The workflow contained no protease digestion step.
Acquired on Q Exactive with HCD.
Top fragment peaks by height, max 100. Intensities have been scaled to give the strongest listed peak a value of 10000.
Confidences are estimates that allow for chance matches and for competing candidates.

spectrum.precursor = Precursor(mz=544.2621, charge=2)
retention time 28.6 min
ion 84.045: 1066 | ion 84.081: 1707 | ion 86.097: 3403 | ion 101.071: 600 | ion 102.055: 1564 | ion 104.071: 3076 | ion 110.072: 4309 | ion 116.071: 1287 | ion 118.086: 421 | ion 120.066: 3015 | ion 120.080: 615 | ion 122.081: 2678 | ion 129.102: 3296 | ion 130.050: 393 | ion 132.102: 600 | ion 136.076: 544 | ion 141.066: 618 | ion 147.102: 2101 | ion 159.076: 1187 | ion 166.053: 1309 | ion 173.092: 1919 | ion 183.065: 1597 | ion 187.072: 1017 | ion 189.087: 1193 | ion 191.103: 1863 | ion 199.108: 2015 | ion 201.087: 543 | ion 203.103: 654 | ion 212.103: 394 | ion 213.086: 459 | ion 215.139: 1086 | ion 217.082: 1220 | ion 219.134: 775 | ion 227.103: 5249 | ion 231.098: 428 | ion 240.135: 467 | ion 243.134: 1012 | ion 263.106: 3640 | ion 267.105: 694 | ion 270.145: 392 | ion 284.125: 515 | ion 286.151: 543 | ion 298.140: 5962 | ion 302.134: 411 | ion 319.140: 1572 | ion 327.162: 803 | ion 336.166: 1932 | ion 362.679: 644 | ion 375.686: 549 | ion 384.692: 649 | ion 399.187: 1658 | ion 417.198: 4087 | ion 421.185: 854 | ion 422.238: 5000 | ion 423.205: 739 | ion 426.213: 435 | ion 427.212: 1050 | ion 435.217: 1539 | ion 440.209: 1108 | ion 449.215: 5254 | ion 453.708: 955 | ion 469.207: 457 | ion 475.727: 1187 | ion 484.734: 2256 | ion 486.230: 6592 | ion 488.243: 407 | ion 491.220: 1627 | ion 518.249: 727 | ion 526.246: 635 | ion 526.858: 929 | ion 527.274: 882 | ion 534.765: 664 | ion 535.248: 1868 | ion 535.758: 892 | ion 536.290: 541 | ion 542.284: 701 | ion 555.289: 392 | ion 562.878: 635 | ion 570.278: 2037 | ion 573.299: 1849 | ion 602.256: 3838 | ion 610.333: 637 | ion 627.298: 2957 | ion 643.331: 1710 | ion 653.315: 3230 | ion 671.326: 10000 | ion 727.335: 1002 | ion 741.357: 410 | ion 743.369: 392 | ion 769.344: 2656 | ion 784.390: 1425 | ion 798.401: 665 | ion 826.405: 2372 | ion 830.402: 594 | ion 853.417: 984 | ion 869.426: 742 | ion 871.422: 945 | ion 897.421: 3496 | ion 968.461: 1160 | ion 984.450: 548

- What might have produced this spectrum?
  REHFTPEAT
Confidence in the match: very strong

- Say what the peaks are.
  y1+ (120.066), y2+ (191.103), y4+ (417.198), y5+ (518.249), b2+ (286.151), b4+ (570.278), b5+ (671.326), b5++ (336.166), b6++ (384.692), b7+ (897.421), b7++ (449.215), b8+ (968.461), b8++ (484.734), y1-H2O+ (102.055), y2-H2O+ (173.092), y3-H2O+ (302.134), y4-H2O+ (399.187), b5-H2O+ (653.315), b5-H2O++ (327.162), b6-H2O++ (375.686), b7-H2O++ (440.209), b8-H2O++ (475.727), a4+ (542.284), a5+ (643.331), a7+ (869.426), internal PEA (298.140), Imm-E-H2O (84.045), Imm-H (110.072), Imm-F (120.080)

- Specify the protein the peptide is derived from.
  Protein mono-ADP-ribosyltransferase PARP4 (PARP4, Q9UKK3), residues 230 to 238.